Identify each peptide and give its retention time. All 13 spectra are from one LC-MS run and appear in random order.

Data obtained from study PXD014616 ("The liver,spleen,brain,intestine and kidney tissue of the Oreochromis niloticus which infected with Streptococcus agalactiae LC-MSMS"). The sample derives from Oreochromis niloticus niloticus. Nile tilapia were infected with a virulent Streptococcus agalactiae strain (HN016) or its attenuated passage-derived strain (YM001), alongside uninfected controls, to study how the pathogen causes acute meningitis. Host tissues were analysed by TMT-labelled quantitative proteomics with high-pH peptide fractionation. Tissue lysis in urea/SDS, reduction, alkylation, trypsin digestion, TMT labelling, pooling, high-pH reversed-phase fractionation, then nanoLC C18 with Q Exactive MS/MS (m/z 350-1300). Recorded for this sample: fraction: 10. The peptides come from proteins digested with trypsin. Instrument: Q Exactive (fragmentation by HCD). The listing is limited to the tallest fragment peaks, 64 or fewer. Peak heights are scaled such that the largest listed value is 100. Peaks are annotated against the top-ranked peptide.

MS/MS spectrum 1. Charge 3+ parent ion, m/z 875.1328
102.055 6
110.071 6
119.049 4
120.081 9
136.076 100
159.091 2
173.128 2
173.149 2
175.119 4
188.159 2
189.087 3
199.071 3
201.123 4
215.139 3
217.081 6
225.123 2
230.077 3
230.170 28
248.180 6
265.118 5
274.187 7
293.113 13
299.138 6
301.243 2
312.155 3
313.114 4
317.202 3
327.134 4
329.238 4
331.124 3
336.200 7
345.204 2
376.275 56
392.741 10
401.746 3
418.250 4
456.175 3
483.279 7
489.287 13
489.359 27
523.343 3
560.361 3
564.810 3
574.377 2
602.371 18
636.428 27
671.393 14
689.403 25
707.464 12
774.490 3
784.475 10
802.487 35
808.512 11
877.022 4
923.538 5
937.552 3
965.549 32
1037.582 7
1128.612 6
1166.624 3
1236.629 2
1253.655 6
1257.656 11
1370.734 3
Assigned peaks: [(102.055, "imm(E)"), (120.081, "imm(F)"), (136.076, "imm(Y)"), (173.128, "internal IS-CO"), (189.087, "internal SE-CO"), (199.071, "internal SE-H2O"), (201.123, "internal IS"), (217.081, "internal SE"), (230.077, "internal ND"), (230.170, "cleaved tag"), (265.118, "internal YE-CO"), (293.113, "internal YE"), (299.138, "internal YY-CO"), (313.114, "internal SEN-H2O"), (317.202, "b1"), (327.134, "internal YY"), (331.124, "internal SEN"), (376.275, "y1"), (418.250, "b2"), (456.175, "internal YYE"), (489.287, "b3"), (489.359, "y2"), (574.377, "a4"), (602.371, "b4"), (636.428, "y3"), (671.393, "b5-H2O"), (689.403, "b5"), (707.464, "y4"), (774.490, "a6"), (784.475, "b6-H2O"), (802.487, "b6"), (808.512, "y5"), (923.538, "y6"), (937.552, "a7"), (965.549, "b7"), (1037.582, "y7"), (1128.612, "b8"), (1166.624, "y8"), (1236.629, "y9-NH3"), (1253.655, "y9"), (1257.656, "b9"), (1370.734, "b10")]
Leading candidate: [TMT6plex]-STAISLYYELSENDTAFIK[TMT6plex]
Assignment confidence: confident, 99%
Elution time: 88.5 minutes

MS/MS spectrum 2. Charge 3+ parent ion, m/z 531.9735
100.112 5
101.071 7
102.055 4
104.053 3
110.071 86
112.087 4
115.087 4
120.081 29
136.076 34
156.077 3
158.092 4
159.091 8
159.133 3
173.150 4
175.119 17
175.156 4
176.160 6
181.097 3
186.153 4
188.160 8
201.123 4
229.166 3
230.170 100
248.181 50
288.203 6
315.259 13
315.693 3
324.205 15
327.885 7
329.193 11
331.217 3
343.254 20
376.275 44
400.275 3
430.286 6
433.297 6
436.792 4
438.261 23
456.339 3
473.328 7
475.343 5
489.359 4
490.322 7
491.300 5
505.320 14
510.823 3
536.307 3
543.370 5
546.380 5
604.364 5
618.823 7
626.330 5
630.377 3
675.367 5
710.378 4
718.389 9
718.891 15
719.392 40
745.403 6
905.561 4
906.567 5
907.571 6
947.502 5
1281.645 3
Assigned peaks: [(112.087, "imm(R-NH3)"), (120.081, "imm(F)"), (230.170, "cleaved tag"), (315.259, "a1"), (315.693, "y3-NH3^2"), (324.205, "y3^2"), (343.254, "b1"), (376.275, "y1"), (438.261, "y5^2"), (490.322, "b2"), (491.300, "y2"), (604.364, "b3"), (626.330, "y8^2"), (630.377, "y3-NH3"), (719.392, "b4"), (745.403, "y4-NH3"), (947.502, "b6")]
Leading candidate: [TMT6plex]-IFNDLDRDK[TMT6plex]
Assignment confidence: confident, 99%
Elution time: 51.4 minutes

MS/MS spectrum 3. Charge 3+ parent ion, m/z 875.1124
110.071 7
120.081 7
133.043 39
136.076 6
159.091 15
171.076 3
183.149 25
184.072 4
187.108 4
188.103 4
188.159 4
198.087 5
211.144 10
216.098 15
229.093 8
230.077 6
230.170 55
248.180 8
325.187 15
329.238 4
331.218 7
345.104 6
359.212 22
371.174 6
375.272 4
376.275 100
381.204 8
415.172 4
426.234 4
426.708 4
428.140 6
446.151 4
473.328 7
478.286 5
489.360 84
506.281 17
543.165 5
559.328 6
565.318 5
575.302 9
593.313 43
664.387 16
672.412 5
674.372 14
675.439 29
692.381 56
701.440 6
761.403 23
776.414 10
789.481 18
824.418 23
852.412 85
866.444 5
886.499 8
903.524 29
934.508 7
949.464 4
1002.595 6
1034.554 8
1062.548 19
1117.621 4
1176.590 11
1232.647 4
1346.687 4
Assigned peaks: [(120.081, "imm(F)"), (133.043, "imm(C(cam))"), (159.091, "imm(W)"), (183.149, "internal PL-CO"), (187.108, "internal SV"), (188.103, "internal NT-CO"), (198.087, "internal NT-H2O"), (211.144, "internal PL"), (216.098, "internal NT"), (229.093, "internal NN"), (230.077, "internal ND"), (230.170, "cleaved tag"), (325.187, "internal PLN"), (331.218, "a1"), (345.104, "internal NDD"), (359.212, "b1"), (371.174, "internal C[Carbamidomethyl]PL"), (376.275, "y1"), (415.172, "internal NNW"), (426.234, "internal PLNT"), (446.151, "internal TNDD"), (478.286, "a2"), (489.360, "y2"), (506.281, "b2"), (565.318, "a3"), (575.302, "b3-H2O"), (593.313, "b3"), (664.387, "a4"), (674.372, "b4-H2O"), (675.439, "y3"), (692.381, "b4"), (789.481, "y4"), (824.418, "a5"), (852.412, "b5"), (886.499, "y5-NH3"), (903.524, "y5"), (949.464, "b6"), (1002.595, "y6"), (1034.554, "a7"), (1062.548, "b7"), (1117.621, "y7"), (1176.590, "b8"), (1232.647, "y8"), (1346.687, "y9")]
Leading candidate: [TMT6plex]-EFSVC[Carbamidomethyl]PLNTNDDVNNWLK[TMT6plex]
Assignment confidence: confident, 99%
Elution time: 82.9 minutes

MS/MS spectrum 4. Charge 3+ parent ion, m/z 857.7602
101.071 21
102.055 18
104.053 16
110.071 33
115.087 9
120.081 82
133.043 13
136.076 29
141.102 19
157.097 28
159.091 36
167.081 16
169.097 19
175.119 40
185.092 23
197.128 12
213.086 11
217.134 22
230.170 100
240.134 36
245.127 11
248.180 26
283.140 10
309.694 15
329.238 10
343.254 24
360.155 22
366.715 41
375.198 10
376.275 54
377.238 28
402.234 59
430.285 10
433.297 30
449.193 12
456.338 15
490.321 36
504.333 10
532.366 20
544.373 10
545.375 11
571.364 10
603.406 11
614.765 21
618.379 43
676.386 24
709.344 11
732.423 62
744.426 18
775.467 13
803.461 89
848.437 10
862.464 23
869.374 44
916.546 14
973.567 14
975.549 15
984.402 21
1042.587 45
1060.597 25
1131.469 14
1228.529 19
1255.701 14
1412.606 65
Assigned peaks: [(101.071, "imm(Q)"), (120.081, "imm(F)"), (133.043, "imm(C(cam))"), (157.097, "internal PS-CO"), (167.081, "internal PS-H2O"), (175.119, "y1"), (185.092, "internal PS"), (197.128, "internal VP"), (217.134, "internal PF-CO"), (230.170, "cleaved tag"), (245.127, "internal PF"), (360.155, "internal PFD"), (377.238, "b1"), (449.193, "y3"), (490.321, "b2"), (614.765, "y9^2"), (618.379, "b3"), (709.344, "y5"), (732.423, "b4"), (775.467, "a5"), (803.461, "b5"), (869.374, "y6"), (916.546, "b6"), (973.567, "b7"), (984.402, "y7"), (1042.587, "b8-H2O"), (1060.597, "b8"), (1131.469, "y8"), (1228.529, "y9"), (1412.606, "y11")]
Leading candidate: [TMT6plex]-FLQNALGSVPSPFDC[Carbamidomethyl]FLC[Carbamidomethyl]NR
Assignment confidence: confident, 99%
Elution time: 91.3 minutes

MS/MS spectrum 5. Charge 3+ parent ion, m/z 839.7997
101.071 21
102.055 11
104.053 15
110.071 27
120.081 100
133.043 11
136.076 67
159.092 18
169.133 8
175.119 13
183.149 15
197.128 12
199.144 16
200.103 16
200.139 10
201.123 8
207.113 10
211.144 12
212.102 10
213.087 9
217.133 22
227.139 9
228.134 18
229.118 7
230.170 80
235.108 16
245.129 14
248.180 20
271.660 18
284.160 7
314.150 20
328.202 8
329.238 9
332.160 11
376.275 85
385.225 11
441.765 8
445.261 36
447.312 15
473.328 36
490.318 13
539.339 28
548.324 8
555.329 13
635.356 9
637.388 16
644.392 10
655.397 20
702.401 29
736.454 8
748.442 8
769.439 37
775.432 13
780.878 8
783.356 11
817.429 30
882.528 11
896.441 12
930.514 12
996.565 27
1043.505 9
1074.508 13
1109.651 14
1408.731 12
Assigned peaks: [(120.081, "imm(F)"), (136.076, "imm(Y)"), (183.149, "internal PL-CO"), (200.139, "internal LN-CO"), (201.123, "internal ID-CO"), (207.113, "internal FS-CO"), (211.144, "internal PL"), (212.102, "internal NP"), (217.133, "internal PF-CO"), (228.134, "internal LN"), (229.118, "internal ID"), (230.170, "cleaved tag"), (235.108, "internal FS"), (245.129, "internal PF"), (314.150, "internal PFS-H2O"), (332.160, "internal PFS"), (376.275, "y1"), (445.261, "b2"), (539.339, "y2"), (637.388, "b4-H2O"), (655.397, "b4"), (702.401, "y3"), (769.439, "b5"), (817.429, "y4"), (882.528, "b6"), (930.514, "y5"), (996.565, "b7"), (1109.651, "b8"), (1408.731, "y9")]
Leading candidate: [TMT6plex]-TNPLNINLPFSFIDYYK[TMT6plex]
Assignment confidence: confident, 99%
Elution time: 92.2 minutes

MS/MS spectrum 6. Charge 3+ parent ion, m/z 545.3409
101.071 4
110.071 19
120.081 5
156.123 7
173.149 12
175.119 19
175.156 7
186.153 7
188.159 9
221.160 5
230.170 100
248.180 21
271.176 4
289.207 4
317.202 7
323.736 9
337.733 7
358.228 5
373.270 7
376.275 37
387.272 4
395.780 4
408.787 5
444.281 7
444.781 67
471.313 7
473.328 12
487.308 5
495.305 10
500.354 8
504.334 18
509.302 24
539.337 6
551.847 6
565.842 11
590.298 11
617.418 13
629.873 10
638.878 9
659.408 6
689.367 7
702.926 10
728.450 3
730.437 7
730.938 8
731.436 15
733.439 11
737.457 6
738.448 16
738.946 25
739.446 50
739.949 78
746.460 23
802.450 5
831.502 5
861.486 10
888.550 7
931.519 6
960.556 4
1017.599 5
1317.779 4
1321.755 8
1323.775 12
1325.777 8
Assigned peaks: [(101.071, "imm(Q)"), (230.170, "cleaved tag"), (289.207, "a1"), (317.202, "b1"), (337.733, "b2^2"), (376.275, "y1"), (444.781, "b4^2"), (487.308, "y2-NH3"), (504.334, "y2"), (509.302, "b5^2"), (539.337, "prec-H2O^3"), (565.842, "b6^2"), (617.418, "y3"), (629.873, "b7^2"), (659.408, "y7^2"), (728.450, "y4-H2O"), (746.460, "y4"), (861.486, "y5"), (888.550, "b4"), (960.556, "y6"), (1017.599, "b5")]
Leading candidate: [TMT6plex]-SK[TMT6plex]VDELQK[TMT6plex]
Assignment confidence: confident, 99%
Elution time: 35.4 minutes

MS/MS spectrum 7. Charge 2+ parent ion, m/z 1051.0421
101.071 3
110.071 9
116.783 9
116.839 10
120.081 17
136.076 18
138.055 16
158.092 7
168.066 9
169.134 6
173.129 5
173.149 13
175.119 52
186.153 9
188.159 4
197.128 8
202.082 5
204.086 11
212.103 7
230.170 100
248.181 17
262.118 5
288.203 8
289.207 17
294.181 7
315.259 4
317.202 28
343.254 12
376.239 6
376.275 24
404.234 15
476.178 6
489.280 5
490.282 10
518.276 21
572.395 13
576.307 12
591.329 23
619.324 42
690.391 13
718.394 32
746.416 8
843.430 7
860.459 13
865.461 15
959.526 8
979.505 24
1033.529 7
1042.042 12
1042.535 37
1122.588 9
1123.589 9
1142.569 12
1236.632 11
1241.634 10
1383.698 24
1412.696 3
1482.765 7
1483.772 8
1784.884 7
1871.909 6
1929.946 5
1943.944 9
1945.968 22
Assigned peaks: [(120.081, "imm(F)"), (136.076, "imm(Y)"), (158.092, "y1-NH3"), (175.119, "y1"), (202.082, "internal SN"), (230.170, "cleaved tag"), (262.118, "internal FN"), (288.203, "y2"), (289.207, "a1"), (317.202, "b1"), (376.239, "a2"), (404.234, "b2"), (489.280, "y4"), (490.282, "a3"), (518.276, "b3"), (576.307, "y5"), (591.329, "a4"), (619.324, "b4"), (718.394, "b5"), (746.416, "y7"), (843.430, "y8-NH3"), (860.459, "y8"), (865.461, "b6"), (959.526, "y9"), (979.505, "b7"), (1042.042, "prec-H2O^2"), (1042.535, "prec-NH3^2"), (1122.588, "y10"), (1123.589, "y10 M+1"), (1142.569, "b8"), (1236.632, "y11"), (1241.634, "b9"), (1383.698, "y12"), (1412.696, "b11"), (1482.765, "y13"), (1483.772, "y13 M+1"), (1784.884, "y16")]
Leading candidate: [TMT6plex]-SSNTVFNYVNGISNSLR
Assignment confidence: confident, 99%
Elution time: 80.0 minutes

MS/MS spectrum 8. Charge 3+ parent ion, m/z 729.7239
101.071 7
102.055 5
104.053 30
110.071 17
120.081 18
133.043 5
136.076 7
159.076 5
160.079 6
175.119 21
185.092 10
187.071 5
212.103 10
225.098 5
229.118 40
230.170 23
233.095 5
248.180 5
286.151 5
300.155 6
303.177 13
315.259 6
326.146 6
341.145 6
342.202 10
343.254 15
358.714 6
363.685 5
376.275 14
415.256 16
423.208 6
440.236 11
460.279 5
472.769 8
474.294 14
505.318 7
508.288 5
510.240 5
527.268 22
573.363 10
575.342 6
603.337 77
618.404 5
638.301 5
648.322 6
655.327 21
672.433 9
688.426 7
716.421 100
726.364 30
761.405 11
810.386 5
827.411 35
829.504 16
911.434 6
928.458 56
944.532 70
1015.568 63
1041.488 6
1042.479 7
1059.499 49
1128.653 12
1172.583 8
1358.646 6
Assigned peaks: [(101.071, "imm(Q)"), (102.055, "imm(E)"), (104.053, "imm(M)"), (110.071, "imm(H)"), (159.076, "internal DA-CO"), (175.119, "y1"), (187.071, "internal DA"), (225.098, "internal SH"), (229.118, "internal ID"), (230.170, "cleaved tag"), (233.095, "internal MT"), (286.151, "y2-NH3"), (300.155, "internal IDA"), (303.177, "y2"), (315.259, "a1"), (342.202, "internal IID"), (343.254, "b1"), (363.685, "y6^2"), (423.208, "y3-NH3"), (440.236, "y3"), (474.294, "b2"), (510.240, "y4-NH3"), (527.268, "y4"), (575.342, "a3"), (603.337, "b3"), (638.301, "y5-NH3"), (655.327, "y5"), (688.426, "a4"), (716.421, "b4"), (726.364, "y6"), (810.386, "y7-NH3"), (827.411, "y7"), (829.504, "b5"), (911.434, "y8-NH3"), (928.458, "y8"), (944.532, "b6"), (1015.568, "b7"), (1041.488, "y9-H2O"), (1042.479, "y9-NH3"), (1059.499, "y9"), (1128.653, "b8"), (1172.583, "y10"), (1358.646, "y12")]
Leading candidate: [TMT6plex]-IMEIIDAIMTTAQSHQR
Assignment confidence: confident, 99%
Elution time: 93.9 minutes

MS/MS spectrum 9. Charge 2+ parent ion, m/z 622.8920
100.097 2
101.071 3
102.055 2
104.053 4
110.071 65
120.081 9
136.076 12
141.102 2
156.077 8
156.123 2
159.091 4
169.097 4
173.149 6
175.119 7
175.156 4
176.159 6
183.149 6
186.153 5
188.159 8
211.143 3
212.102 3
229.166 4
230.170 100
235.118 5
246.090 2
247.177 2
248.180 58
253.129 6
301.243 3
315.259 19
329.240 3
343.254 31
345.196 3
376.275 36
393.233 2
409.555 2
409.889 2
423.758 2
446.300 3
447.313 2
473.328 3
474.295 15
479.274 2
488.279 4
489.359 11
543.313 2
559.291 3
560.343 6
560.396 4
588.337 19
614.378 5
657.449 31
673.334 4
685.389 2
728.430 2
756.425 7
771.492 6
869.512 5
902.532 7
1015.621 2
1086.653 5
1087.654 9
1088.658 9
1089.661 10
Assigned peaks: [(104.053, "imm(M)"), (230.170, "cleaved tag"), (315.259, "a1"), (343.254, "b1"), (376.275, "y1"), (446.300, "a2"), (474.295, "b2"), (489.359, "y2"), (560.343, "a3"), (560.396, "y3"), (588.337, "b3"), (614.378, "prec-NH3^2"), (657.449, "y4"), (685.389, "b4"), (728.430, "a5"), (756.425, "b5"), (771.492, "y5"), (869.512, "b6"), (902.532, "y6")]
Leading candidate: [TMT6plex]-LMNPAIK[TMT6plex]
Assignment confidence: confident, 99%
Elution time: 50.8 minutes

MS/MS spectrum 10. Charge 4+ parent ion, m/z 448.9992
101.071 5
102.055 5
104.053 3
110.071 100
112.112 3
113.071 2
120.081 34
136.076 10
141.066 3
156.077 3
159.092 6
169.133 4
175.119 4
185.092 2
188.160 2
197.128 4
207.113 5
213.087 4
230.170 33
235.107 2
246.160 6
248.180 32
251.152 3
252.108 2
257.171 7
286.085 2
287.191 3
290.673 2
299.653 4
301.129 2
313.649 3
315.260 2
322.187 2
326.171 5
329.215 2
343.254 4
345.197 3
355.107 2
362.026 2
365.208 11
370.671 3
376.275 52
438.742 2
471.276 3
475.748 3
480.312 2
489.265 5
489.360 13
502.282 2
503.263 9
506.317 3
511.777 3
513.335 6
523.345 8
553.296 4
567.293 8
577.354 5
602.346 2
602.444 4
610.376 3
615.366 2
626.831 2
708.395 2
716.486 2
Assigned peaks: [(101.071, "imm(Q)"), (102.055, "imm(E)"), (110.071, "imm(H)"), (120.081, "imm(F)"), (230.170, "cleaved tag"), (251.152, "b2^2"), (257.171, "y2^2"), (345.197, "b1"), (365.208, "b4^2"), (376.275, "y1"), (438.742, "b5^2"), (503.263, "b6^2"), (513.335, "y2"), (567.293, "b7^2")]
Leading candidate: [TMT6plex]-DRLDFEQFHK[TMT6plex]
Assignment confidence: confident, 99%
Elution time: 48.7 minutes

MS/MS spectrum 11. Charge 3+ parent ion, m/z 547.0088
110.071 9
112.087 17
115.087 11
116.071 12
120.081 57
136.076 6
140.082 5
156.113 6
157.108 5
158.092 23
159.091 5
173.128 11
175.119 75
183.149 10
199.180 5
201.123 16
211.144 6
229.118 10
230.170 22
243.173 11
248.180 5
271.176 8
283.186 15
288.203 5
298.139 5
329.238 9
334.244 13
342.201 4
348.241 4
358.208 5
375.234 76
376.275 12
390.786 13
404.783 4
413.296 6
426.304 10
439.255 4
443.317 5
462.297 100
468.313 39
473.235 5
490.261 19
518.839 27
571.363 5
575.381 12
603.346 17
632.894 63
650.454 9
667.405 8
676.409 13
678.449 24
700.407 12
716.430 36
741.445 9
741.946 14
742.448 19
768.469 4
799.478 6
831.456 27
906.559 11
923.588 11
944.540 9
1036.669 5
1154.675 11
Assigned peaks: [(112.087, "imm(R-NH3)"), (157.108, "y1-H2O"), (158.092, "y1-NH3"), (173.128, "internal SL-CO"), (175.119, "y1"), (183.149, "internal PL-CO"), (201.123, "internal SL"), (211.144, "internal PL"), (229.118, "internal ID"), (230.170, "cleaved tag"), (243.173, "b2^2"), (271.176, "y2-NH3"), (283.186, "b3-NH3^2"), (288.203, "y2"), (329.238, "b1"), (342.201, "internal LID"), (348.241, "b4^2"), (358.208, "y3-NH3"), (375.234, "y3"), (404.783, "b5^2"), (439.255, "internal PLID"), (462.297, "b6^2"), (468.313, "b2-NH3"), (473.235, "y4-NH3"), (490.261, "y4"), (518.839, "b7^2"), (575.381, "b8^2"), (603.346, "y5"), (632.894, "b9^2"), (667.405, "b10-H2O^2"), (676.409, "b10^2"), (678.449, "b4-NH3"), (716.430, "y6"), (831.456, "y7"), (906.559, "b6-NH3"), (923.588, "b6"), (944.540, "y8"), (1036.669, "b7"), (1154.675, "y10")]
Leading candidate: [TMT6plex]-VRPLIDLIDSLR
Assignment confidence: confident, 99%
Elution time: 86.7 minutes

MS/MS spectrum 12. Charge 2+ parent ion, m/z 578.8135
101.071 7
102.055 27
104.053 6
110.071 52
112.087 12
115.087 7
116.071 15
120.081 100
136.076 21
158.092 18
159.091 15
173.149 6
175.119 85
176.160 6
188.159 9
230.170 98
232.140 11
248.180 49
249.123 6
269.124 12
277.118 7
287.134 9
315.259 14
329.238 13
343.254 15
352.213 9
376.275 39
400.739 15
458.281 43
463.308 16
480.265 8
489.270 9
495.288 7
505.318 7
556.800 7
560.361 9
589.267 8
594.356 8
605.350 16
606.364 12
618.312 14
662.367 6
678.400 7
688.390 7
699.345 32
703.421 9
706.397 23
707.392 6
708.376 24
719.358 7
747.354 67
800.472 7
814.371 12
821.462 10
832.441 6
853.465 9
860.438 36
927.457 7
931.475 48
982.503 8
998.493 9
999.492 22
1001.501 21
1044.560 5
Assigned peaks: [(102.055, "imm(E)"), (112.087, "imm(R-NH3)"), (120.081, "imm(F)"), (158.092, "y1-NH3"), (175.119, "y1"), (230.170, "cleaved tag"), (287.134, "y2-NH3"), (315.259, "a1"), (343.254, "b1"), (458.281, "b2"), (605.350, "b3"), (678.400, "a4"), (688.390, "b4-H2O"), (699.345, "y5"), (706.397, "b4"), (814.371, "y6"), (853.465, "b5"), (982.503, "b6")]
Leading candidate: [TMT6plex]-IDFTFER
Assignment confidence: confident, 99%
Elution time: 64.8 minutes

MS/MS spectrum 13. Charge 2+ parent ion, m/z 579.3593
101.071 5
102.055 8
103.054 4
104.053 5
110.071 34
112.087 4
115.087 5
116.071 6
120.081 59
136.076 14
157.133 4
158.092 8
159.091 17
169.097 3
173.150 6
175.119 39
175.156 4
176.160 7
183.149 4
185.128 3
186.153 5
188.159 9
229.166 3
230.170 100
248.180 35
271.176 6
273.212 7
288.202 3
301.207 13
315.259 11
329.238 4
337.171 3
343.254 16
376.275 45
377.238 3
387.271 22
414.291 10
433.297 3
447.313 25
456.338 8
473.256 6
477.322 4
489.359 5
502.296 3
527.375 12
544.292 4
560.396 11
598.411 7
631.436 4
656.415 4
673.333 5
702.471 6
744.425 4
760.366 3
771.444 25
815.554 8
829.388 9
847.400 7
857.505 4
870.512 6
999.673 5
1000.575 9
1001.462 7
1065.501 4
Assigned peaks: [(102.055, "imm(E)"), (112.087, "imm(R-NH3)"), (158.092, "y1-NH3"), (175.119, "y1"), (230.170, "cleaved tag"), (271.176, "y2-NH3"), (273.212, "a1"), (288.202, "y2"), (301.207, "b1"), (387.271, "y3"), (414.291, "b2"), (502.296, "y4"), (527.375, "b3"), (656.415, "b4"), (744.425, "y6"), (771.444, "b5"), (857.505, "y7"), (870.512, "b6")]
Leading candidate: [TMT6plex]-AIIEDVLR
Assignment confidence: confident, 99%
Elution time: 66.3 minutes